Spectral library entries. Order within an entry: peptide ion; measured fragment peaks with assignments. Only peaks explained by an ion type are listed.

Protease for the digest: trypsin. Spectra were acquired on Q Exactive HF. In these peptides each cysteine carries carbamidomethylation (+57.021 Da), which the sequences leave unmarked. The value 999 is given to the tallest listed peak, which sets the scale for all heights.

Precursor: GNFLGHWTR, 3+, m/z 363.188
86.10	899	imm. L/I
87.06	42	imm. N
110.07	391	imm. H
112.09	46	imm. R-NH3
120.08	999	imm. F
144.08	73	a2+
155.05	270	b2-NH3+
158.09	35	y1-NH3+
159.09	59	imm. W
167.09	231	int GH-CO
172.07	272	b2+
175.12	286	y1+
195.09	488	int GH
223.11	31	y3-NH3++
233.17	215	int FL-CO
261.16	52	int FL
276.17	181	y2+
300.16	463	y4++
302.11	49	b3-NH3+
308.17	47	int LGH
328.67	682	y5++
376.20	36	y6-H2O++
381.17	57	int GHW
385.21	228	y6++
445.22	44	y3-NH3+
458.74	30	y7++
462.25	692	y3+
507.25	67	y8-NH3++
599.31	93	y4+
639.30	34	y5-NH3+
656.33	475	y5+
769.41	71	y6+
Probability correct: 99%

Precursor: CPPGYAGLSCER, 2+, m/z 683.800
133.04	999	a1+
136.07	231	imm. Y
175.12	323	y1+
230.10	807	a2+
240.08	169	b2-H2O+
258.09	242	b2+
304.16	65	y2+
318.15	219	int PGY
355.14	234	b3+
389.18	76	int PGYA
412.16	59	b4+
551.23	175	y4+
555.26	125	y10++
603.78	200	y11++
664.31	67	y5+
721.33	417	y6+
792.37	412	y7+
955.43	141	y8+
1012.45	244	y9+
1109.51	785	y10+
Probability correct: 99%

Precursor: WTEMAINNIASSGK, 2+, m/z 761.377
129.10	273	y1-H2O+
130.09	76	y1-NH3+
147.11	165	y1+
159.09	999	imm. W
186.12	53	y2-H2O+
200.14	47	int IN-CO
203.10	72	int TE-CO
204.14	150	y2+
213.09	53	int TE-H2O
228.13	61	int IN
229.09	73	int NN
231.10	149	int TE
260.14	199	a2+
261.09	51	int EM
270.13	248	b2-H2O+
288.14	238	b2+
291.17	189	y3+
299.17	63	int AIN
332.13	54	int EMA
342.18	115	int INN
362.14	95	int TEM
378.20	331	y4+
399.17	288	b3-H2O+
413.22	94	int AINN
417.18	177	b3+
433.18	66	int TEMA
449.24	383	y5+
562.32	138	y6+
676.36	141	y7+
752.86	102	precursor-NH3++
753.36	154	precursor-NH3++ isotope
773.38	64	y8-NH3+
790.41	402	y8+
903.49	290	y9+
974.53	306	y10+
1105.57	220	y11+
1217.58	51	y12-NH3+
1234.61	195	y12+
1335.66	109	y13+
Probability correct: 99%

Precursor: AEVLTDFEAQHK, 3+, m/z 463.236
101.07	53	imm. Q
102.06	441	imm. E
110.07	204	imm. H
120.08	999	imm. F
129.10	150	y1-H2O+
130.09	68	y1-NH3+
147.11	137	y1+
173.09	666	a2+
185.17	345	int VL-CO
187.14	106	int LT-CO
189.09	44	int TD-CO
197.13	32	int LT-H2O
201.09	467	b2+
201.12	135	int EV-CO
213.16	160	int VL
215.14	72	int LT
217.08	73	int TD
229.12	55	int EV
249.12	33	int FE-CO
266.16	88	y2-H2O+
277.12	39	int FE
284.17	215	y2+
300.16	48	b3+
364.15	35	int TDF
380.19	48	y6++
394.22	44	y3-H2O+
437.71	32	y7++
483.27	127	y4+
488.23	91	y8++
594.30	39	y10++
612.31	102	y5+
759.38	113	y6+
874.41	126	y7+
975.45	188	y8+
Probability correct: 99%

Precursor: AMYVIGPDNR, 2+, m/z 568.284
86.10	911	imm. L/I
87.06	101	imm. N
104.05	74	imm. M
112.09	45	imm. R-NH3
127.09	314	int GP-CO
136.08	999	imm. Y
143.12	58	int IG-CO
155.08	48	int GP
158.09	40	y1-NH3+
171.11	41	int IG
175.09	343	a2+
175.12	196	y1+
185.17	50	int VI-CO
203.09	444	b2+
213.09	32	int PD
213.16	31	int VI
235.14	288	int YV-CO
263.14	125	int YV
267.12	39	int MY-CO
272.14	59	y2-NH3+
289.16	499	y2+
295.11	35	int MY
366.15	370	b3+
394.18	33	int MYV
437.22	61	a4+
465.22	58	b4+
501.24	140	y4+
541.24	55	y5-NH3+
558.26	569	y5+
671.35	561	y6+
770.42	183	y7+
933.48	167	y8+
Probability correct: 99%